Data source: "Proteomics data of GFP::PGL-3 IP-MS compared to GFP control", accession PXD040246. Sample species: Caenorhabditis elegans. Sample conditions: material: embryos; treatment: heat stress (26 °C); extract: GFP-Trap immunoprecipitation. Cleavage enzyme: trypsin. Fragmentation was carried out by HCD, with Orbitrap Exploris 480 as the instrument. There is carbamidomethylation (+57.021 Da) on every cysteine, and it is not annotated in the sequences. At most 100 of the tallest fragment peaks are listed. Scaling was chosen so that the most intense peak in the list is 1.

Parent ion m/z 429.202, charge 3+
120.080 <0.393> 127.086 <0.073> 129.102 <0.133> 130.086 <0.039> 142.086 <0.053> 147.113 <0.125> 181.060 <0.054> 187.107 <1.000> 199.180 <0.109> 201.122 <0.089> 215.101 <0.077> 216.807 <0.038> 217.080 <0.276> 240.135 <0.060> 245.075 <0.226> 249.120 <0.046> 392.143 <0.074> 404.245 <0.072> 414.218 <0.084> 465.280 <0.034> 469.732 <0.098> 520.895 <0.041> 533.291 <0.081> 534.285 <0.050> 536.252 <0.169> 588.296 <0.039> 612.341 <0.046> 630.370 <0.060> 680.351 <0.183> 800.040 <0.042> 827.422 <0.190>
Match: DVDEFFEKEK
Reliability: 0.99
Other contenders: none
Modified residues: none
Monoisotopic mass: 1284.5874 Da
Cleavages seen: 6 of 9
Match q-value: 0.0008
Protein's organism: Caenorhabditis elegans
Observed mass: 1284.584 Da
Ion assignments: 120.080: imm. F, 129.102: y1-H2O, 130.086: y1-NH3, 147.113: y1, 187.107: a2, 215.101: b2, 217.080: internal-DE-CO, 245.075: internal-DE, 392.143: internal-DEF, 404.245: y3, 414.218: y6 2+, 469.732: y7-H2O 2+, 533.291: y4, 536.252: y8 2+, 680.351: y5, 827.422: y6